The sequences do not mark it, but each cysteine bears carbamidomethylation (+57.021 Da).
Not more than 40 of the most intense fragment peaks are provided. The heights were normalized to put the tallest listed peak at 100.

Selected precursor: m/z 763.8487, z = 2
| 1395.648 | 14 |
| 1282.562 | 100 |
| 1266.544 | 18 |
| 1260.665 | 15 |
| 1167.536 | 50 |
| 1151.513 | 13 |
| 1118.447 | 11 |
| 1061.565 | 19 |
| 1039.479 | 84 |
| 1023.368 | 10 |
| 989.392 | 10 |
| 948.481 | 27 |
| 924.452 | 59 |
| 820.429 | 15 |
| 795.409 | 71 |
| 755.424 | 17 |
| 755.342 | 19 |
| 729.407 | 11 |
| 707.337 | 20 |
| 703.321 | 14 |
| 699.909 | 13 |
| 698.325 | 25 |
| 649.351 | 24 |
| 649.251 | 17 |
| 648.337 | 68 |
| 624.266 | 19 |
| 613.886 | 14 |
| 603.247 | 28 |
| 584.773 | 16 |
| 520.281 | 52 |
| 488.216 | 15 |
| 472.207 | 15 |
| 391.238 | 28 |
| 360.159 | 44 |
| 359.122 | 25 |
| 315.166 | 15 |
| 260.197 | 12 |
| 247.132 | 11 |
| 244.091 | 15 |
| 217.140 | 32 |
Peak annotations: y2 +LK (260.20), y3 +M (391.24), y4 +E (520.28), y5 +Q (648.34), y6 +F (795.41), y7 +E (924.45), y8 +D (1039.48), y9 +Q (1167.54), y10 +D (1282.56), y11 +L (1395.65), y11++ (698.33), b3 +MLD (360.16), b4 +Q (488.22), b5 +D (603.25), b9-H2O (1118.45), a2 (217.14), prec-NH3++ (755.34), int(DQ) (244.09), int(DQD) (359.12), int(LDQD) (472.21)
Proposed peptide: MLDQDEFQEMLK (99%)
PTMs: none | Molecular formula: C65H103N15O23S2 | Calculated monoisotopic mass: 1525.6793 Da | Precursor mass error: +2.3 ppm | Matched intensity: 71% | Bonds covered: 10 of 11 | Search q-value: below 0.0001

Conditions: The sample material stems from Adineta vaga. The sample: material: whole animal soluble protein extract. Protease used: trypsin. Measurements were performed with timsTOF Pro as the instrument.